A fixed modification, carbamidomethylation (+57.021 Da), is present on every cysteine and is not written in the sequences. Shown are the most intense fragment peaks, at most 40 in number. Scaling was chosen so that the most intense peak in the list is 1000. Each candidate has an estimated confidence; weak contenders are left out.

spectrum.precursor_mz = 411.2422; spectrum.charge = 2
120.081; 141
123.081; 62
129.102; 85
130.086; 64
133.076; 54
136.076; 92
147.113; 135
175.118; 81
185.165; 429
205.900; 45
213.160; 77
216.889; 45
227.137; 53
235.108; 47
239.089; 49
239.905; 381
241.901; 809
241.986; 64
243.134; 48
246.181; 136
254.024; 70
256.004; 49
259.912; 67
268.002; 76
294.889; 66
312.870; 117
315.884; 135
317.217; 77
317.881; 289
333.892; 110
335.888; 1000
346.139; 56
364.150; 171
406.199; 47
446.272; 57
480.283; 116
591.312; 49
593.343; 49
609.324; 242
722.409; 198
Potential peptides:
1. VLEYAVK (very high)
Formula: C39H64N8O11
Mass error: +0.5 ppm
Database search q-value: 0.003
Order not fixed by the main ion series: none
Explained peaks: 129.102 -> y1-H2O | 130.086 -> y1-NH3 | 136.076 -> imm. Y | 147.113 -> y1 | 185.165 -> a2 | 213.160 -> b2 | 246.181 -> y2 | 317.217 -> y3 | 346.139 -> int(EYA-H2O) | 364.150 -> int(EYA) | 406.199 -> int(LEY) | 480.283 -> y4 | 591.312 -> y5-H2O | 609.324 -> y5 | 722.409 -> y6

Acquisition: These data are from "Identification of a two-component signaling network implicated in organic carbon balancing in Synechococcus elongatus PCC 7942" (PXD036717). Sample: Synechococcus elongatus PCC 7942 = FACHB-805. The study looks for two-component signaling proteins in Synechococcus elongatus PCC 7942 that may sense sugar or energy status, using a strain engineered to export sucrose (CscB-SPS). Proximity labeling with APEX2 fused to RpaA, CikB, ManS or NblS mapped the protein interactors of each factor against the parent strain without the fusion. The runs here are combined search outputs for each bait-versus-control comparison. Sample details: strain: PCC 7942; material: cells; genotype: sucrose export strain (CscB-SPS); extract: streptavidin-enriched biotinylated proteins; comparison: ManS-APEX2 bait versus parent strain without fusion. Cleavage enzyme: trypsin. MS/MS acquired on Q Exactive. The peak lists were processed by MaxQuant, which moves fragments of known charge to their 1+ m/z.